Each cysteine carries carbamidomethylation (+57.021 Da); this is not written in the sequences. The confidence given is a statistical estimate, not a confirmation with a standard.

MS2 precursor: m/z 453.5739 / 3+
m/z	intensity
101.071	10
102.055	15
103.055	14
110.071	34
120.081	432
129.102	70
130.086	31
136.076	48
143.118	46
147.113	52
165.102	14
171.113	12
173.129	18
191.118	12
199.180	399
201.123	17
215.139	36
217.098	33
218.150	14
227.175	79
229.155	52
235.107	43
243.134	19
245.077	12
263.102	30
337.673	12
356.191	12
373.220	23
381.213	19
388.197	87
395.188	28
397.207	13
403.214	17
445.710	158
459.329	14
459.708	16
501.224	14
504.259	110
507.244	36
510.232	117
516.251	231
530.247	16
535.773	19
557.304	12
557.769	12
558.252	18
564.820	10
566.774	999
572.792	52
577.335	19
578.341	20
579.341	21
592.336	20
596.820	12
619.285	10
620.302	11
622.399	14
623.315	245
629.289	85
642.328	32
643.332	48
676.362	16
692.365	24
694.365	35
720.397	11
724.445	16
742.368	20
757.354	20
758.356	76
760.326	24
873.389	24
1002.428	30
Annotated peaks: y1-H2O 102.055; a2 199.180; internal IE-CO 215.139; b2 227.175; internal IE 243.134; internal EN[Deamidated] 245.077; y3-NH3 356.191; y3 373.220; y6(2+) 388.197; y7(2+) 445.710; y8-H2O(2+) 501.224; y4 504.259; y8(2+) 510.232; y9-H2O(2+) 557.769; y9(2+) 566.774; y5 619.285; y10(2+) 623.315; y6-NH3 758.356; y7-NH3 873.389; y8-NH3 1002.428
ID: LIIEN[Deamidated]RDMPRT
Assignment confidence: high
Other possibilities: none found
Modifications: deamidation on N5
Molecular formula: C57H99N17O19S
Calculated mass: 1357.7024 Da
Error: -1.8 ppm
Bonds covered: 8 of 10
Stretches of unproven order: P9-T11

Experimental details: Species: Homo sapiens. Digestion: trypsin. Peptide fragmentation: HCD.